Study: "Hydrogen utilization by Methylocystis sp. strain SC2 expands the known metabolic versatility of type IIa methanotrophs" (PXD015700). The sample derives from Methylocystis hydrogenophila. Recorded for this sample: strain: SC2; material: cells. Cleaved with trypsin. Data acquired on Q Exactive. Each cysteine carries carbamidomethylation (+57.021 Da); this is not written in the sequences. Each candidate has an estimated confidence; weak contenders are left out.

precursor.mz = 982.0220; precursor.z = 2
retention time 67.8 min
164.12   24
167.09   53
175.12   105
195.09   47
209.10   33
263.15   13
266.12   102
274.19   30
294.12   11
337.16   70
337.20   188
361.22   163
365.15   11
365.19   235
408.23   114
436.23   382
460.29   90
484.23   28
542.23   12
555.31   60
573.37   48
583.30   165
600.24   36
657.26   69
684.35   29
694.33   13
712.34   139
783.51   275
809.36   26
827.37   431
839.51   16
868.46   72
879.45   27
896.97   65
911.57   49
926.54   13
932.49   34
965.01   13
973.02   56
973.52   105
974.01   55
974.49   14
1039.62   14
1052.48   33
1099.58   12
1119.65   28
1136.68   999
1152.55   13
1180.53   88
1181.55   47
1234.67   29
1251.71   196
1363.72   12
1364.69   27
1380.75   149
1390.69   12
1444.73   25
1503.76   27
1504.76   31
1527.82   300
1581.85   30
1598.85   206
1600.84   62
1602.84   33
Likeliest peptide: VAGHAFEDPQQPLLVSVR, probability 0.99
Modifications: none
Calculated mass: 1962.0323 Da
Precursor error: -1.5 ppm
What each peak is:
164.12   24 [?]
167.09   53 [internal GH-CO]
175.12   105 [y1]
195.09   47 [internal GH]
209.10   33 [internal HA]
263.15   13 [?]
266.12   102 [internal AGH]
274.19   30 [y2]
294.12   11 [?]
337.16   70 [internal AGHA]
337.20   188 [a4]
361.22   163 [y3]
365.15   11 [?]
365.19   235 [b4]
408.23   114 [a5]
436.23   382 [b5]
460.29   90 [y4]
484.23   28 [?]
542.23   12 [?]
555.31   60 [a6]
573.37   48 [y5]
583.30   165 [b6]
600.24   36 [?]
657.26   69 [?]
684.35   29 [a7]
694.33   13 [b7-H2O]
712.34   139 [b7]
783.51   275 [y7]
809.36   26 [b8-H2O]
827.37   431 [b8]
839.51   16 [?]
868.46   72 [y15^2]
879.45   27 [?]
896.97   65 [y16^2]
911.57   49 [y8]
926.54   13 [?]
932.49   34 [y17^2]
965.01   13 [?]
973.02   56 [p-H2O^2]
973.52   105 [p-NH3^2]
974.01   55 [?]
974.49   14 [?]
1039.62   14 [y9]
1052.48   33 [b10]
1099.58   12 [?]
1119.65   28 [y10-NH3]
1136.68   999 [y10]
1152.55   13 [a11]
1180.53   88 [b11]
1181.55   47 [?]
1234.67   29 [y11-NH3]
1251.71   196 [y11]
1363.72   12 [y12-NH3]
1364.69   27 [?]
1380.75   149 [y12]
1390.69   12 [?]
1444.73   25 [?]
1503.76   27 [b14]
1504.76   31 [b14 13C]
1527.82   300 [y13]
1581.85   30 [?]
1598.85   206 [y14]
1600.84   62 [?]
1602.84   33 [b15]